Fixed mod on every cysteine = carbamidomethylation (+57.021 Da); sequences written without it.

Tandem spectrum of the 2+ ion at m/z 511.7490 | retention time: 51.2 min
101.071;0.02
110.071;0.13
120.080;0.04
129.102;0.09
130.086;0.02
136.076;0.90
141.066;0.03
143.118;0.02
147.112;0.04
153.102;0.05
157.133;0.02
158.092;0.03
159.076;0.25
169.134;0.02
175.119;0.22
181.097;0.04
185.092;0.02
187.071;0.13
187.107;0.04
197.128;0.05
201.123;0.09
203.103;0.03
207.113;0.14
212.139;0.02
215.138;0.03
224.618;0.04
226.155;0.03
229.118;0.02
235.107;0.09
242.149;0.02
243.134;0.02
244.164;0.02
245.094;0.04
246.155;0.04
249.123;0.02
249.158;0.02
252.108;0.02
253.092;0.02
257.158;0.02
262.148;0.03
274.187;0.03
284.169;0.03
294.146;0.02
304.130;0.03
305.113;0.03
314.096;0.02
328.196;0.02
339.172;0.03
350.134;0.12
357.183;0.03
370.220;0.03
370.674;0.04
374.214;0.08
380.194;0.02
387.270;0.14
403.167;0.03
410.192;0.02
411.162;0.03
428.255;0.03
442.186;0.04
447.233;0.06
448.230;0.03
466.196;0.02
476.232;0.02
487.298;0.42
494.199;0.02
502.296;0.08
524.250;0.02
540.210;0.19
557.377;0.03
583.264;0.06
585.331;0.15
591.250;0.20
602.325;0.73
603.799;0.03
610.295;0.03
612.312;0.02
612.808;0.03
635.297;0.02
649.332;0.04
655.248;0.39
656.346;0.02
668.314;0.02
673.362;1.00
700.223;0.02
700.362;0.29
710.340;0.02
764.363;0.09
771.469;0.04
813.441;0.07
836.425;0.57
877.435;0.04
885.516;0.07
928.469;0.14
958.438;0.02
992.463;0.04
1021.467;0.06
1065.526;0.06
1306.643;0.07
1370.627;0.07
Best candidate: DAYADLQAR
Assignment confidence: near certain
Modifications: none
Theoretical neutral mass: 1021.4829 Da
Precursor error: +0.6 ppm
Share of listed intensity explained: 54%
Cleavages seen: 7 of 8
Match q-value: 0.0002
Protein: Uncharacterized protein (g.6145, A0A1B6G2P1)
Residues: 55-63
Order taken from the database: D1-A2
Fragment ions: y1 at 175.12; y2 at 246.16; y3 at 374.21; y4 at 487.30; y5 at 602.33; y6 at 673.36; y7 at 836.43; b2 at 187.07; b3 at 350.13; y1-NH3 at 158.09; a2 at 159.08; int(DL-CO) at 201.12; int(AY-CO) at 207.11; int(DL) at 229.12; int(AY) at 235.11; int(LQ) at 242.15; Imm-Q at 101.07; Imm-Y at 136.08

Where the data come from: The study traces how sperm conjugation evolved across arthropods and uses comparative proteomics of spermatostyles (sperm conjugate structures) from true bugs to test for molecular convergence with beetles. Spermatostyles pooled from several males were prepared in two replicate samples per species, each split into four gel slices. Conditions of this sample: organism: Cuerna striata; material: spermatostyles (pooled from several males); extract: SDS-PAGE gel slice, in-gel tryptic digest; fraction: gel slice 3. The protease here was trypsin. The peptides were measured on Orbitrap Fusion Lumos.